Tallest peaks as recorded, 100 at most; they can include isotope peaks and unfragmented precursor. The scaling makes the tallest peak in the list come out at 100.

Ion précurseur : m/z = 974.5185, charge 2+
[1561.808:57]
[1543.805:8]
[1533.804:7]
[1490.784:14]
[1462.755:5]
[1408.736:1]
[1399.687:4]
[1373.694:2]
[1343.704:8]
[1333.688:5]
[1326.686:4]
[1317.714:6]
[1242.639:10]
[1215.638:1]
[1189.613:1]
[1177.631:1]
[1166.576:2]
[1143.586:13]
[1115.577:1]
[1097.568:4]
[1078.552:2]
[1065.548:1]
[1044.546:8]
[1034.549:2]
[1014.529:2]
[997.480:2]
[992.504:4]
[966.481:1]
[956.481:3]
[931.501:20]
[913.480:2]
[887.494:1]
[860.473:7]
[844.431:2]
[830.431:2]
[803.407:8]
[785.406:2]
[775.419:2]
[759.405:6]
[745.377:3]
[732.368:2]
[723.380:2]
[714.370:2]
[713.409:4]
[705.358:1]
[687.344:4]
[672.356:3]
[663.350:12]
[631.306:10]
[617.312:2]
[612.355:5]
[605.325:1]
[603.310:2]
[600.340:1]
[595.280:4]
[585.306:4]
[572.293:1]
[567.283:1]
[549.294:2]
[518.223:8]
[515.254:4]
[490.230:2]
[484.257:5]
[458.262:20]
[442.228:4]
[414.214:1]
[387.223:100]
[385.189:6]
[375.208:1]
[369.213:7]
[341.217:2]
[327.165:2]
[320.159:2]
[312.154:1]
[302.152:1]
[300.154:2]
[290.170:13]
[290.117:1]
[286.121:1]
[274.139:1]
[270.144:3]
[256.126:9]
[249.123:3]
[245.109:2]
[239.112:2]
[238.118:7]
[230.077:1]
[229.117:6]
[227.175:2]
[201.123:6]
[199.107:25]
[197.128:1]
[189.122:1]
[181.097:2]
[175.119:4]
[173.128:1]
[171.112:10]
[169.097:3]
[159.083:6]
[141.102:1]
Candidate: VETGMIKPGMVVTFAPTGL - 0.99
Mods: none | Mass error: +0.8 ppm | Bonds covered: 12 of 18 | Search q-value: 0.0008 | Precursor neutral mass: 1947.022 Da | Order taken from the database: V1-E2, T3-M5, P8-G9, M10-V11, G18-L19
Peak annotations: 141.102: AP-CO internal; 169.097: AP internal; 171.112: y2-H2O; 181.097: PT-H2O internal; 189.122: y2; 199.107: PT internal; 201.123: a2; 229.117: b2; 238.118: PTG-H2O internal; 249.123: TF internal; 256.126: PTG internal; 270.144: APT internal; 286.121: PGM internal; 290.117: TGM internal; 290.170: y3; 302.152: GMI internal; 312.154: b3-H2O; 320.159: TFA internal; 327.165: APTG internal; 369.213: y4-H2O; 385.189: PGMV internal; 387.223: y4; 414.214: KPGM internal; 458.262: y5; 484.257: PGMVV internal; 490.230: a5; 518.223: b5; 572.293: b11^2+; 585.306: PGMVVT internal; 605.325: y6; 631.306: b6; 663.350: b13-H2O^2+; 672.356: b13^2+; 759.405: b7; 860.473: y17^2+; 913.480: b9; 1143.586: b11; 1189.613: y12; 1242.639: b12; 1317.714: y13; 1326.686: b13-NH3; 1343.704: b13; 1490.784: b14; 1533.804: a15; 1543.805: b15-H2O; 1561.808: b15

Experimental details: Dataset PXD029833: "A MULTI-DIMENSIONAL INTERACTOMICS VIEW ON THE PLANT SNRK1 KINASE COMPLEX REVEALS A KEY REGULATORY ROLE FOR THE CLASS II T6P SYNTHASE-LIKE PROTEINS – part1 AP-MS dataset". Sample source (organism): Arabidopsis thaliana. GSrhino tag affinity purification on IgG magnetic beads from total protein extracts (some with DSP cross-linking or digitonin, or TAP), on-bead or in-solution Trypsin/Lys-C digestion, label-free LC-MS/MS on LTQ Orbitrap Velos or Q Exactive. The sample was digested using trypsin.